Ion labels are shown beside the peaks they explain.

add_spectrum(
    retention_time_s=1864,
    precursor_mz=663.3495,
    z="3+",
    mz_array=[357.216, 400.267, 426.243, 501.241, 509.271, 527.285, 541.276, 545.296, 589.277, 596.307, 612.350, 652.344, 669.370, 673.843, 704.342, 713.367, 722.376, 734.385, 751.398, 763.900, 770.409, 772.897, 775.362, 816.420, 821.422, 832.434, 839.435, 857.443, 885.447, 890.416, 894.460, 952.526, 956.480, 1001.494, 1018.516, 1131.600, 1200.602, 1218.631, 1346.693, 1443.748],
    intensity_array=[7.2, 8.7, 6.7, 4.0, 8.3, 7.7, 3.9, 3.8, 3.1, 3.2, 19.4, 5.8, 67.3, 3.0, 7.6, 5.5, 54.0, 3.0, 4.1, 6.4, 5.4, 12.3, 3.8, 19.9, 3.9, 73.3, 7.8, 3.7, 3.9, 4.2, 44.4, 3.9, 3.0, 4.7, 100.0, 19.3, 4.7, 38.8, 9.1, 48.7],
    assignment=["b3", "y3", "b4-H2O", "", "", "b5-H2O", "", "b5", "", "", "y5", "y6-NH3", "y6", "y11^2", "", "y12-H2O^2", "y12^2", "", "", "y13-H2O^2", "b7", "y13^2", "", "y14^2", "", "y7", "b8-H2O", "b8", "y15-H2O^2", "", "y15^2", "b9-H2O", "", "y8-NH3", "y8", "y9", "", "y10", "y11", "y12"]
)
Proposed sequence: TVK(fo)STPQSIWYGPDRPK
Conf.: highly likely
PTMs: formylation on K3 | Monoisotopic mass: 1987.0163 Da | Precursor error: +5.2 ppm | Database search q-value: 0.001 | Precursor neutral mass: 1987.027 Da

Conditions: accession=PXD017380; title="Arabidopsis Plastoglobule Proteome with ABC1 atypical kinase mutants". Derived from Arabidopsis thaliana. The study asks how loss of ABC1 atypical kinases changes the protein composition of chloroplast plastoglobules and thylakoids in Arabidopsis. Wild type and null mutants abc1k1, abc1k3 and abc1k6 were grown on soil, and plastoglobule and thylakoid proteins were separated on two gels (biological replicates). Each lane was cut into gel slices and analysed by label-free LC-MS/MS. Sample details: strain: Col-0; time: 2.5 weeks growth; medium: soil, 16 hour photoperiod. Cleavage enzyme: trypsin. MS instrument: Q Exactive.